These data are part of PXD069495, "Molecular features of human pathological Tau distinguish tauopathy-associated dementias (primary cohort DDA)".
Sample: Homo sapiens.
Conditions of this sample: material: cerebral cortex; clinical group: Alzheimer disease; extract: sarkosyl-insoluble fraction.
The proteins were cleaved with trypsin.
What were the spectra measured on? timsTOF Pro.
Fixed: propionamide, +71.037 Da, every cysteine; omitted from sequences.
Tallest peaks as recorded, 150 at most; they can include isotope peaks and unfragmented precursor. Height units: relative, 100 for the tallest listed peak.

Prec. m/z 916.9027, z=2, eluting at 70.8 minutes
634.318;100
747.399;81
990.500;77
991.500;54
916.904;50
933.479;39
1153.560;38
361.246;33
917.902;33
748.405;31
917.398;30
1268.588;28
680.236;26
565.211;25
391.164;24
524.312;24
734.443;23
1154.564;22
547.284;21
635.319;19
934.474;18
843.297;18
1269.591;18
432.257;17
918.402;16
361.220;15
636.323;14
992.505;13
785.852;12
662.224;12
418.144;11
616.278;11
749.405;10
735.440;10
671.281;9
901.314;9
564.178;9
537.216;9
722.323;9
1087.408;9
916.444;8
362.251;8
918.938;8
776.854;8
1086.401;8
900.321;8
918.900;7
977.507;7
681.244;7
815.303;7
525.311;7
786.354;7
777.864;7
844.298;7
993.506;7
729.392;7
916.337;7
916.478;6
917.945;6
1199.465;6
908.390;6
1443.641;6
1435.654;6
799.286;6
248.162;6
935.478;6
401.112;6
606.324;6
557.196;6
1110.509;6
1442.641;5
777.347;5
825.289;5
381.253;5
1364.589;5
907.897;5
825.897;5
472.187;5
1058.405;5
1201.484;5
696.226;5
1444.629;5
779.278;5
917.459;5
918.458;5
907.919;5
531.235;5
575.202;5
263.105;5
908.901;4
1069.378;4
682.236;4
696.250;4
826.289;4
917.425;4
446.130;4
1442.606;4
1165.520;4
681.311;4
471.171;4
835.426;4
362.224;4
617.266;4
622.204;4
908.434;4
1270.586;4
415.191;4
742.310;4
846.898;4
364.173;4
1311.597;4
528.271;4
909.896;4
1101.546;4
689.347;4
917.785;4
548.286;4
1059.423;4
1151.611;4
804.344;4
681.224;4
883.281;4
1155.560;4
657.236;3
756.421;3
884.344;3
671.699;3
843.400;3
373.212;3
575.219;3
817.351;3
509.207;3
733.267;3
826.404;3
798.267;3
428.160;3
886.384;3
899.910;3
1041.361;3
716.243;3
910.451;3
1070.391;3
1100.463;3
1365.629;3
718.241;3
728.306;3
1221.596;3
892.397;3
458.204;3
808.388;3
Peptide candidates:
- FDQCDYGWLSDASVR 0.99
Modifications: only the fixed ones; Monoisotopic mass: 1831.7835 Da; Error: +4.0 ppm; Intensity explained: 62%; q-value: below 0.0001; Taxon: Homo sapiens; Neutral mass: 1831.791 Da; Termini: one end was not made by the enzyme
Peak identities:
634.318 → y6+
747.399 → y7+
990.500 → y9+
991.500 → y9+ isotope
916.904 → p++
933.479 → y8+
1153.560 → y10+
748.405 → y7+ isotope
917.398 → p++ isotope
1268.588 → y11+
680.236 → b5+
565.211 → b4+
391.164 → b3+
1154.564 → y10+ isotope
547.284 → y5+
635.319 → y6+ isotope
934.474 → y8+ isotope
843.297 → b6+
1269.591 → y11+ isotope
432.257 → y4+
361.220 → y3+
636.323 → y6+ 2nd isotope
992.505 → y9+ 2nd isotope
785.852 → y13++
662.224 → b5-H2O+
749.405 → y7+ 2nd isotope
537.216 → a4+
1087.408 → b8+ isotope
776.854 → y13-H2O++
1086.401 → b8+
900.321 → b7+
681.244 → b5+ isotope
815.303 → a6+
786.354 → y13++ isotope
844.298 → b6+ isotope
993.506 → y9+ 3rd isotope
729.392 → y7-H2O+
1443.641 → y12+ isotope
935.478 → y8+ 2nd isotope
1442.641 → y12+
777.347 → y13-NH3++
825.289 → b6-H2O+
907.897 → p-H2O++
1058.405 → a8+
263.105 → b2+
1069.378 → b8-NH3+
826.289 → b6-H2O+ isotope
362.224 → y3+ isotope
1270.586 → y11+ 2nd isotope
548.286 → y5+ isotope
1155.560 → y10+ 2nd isotope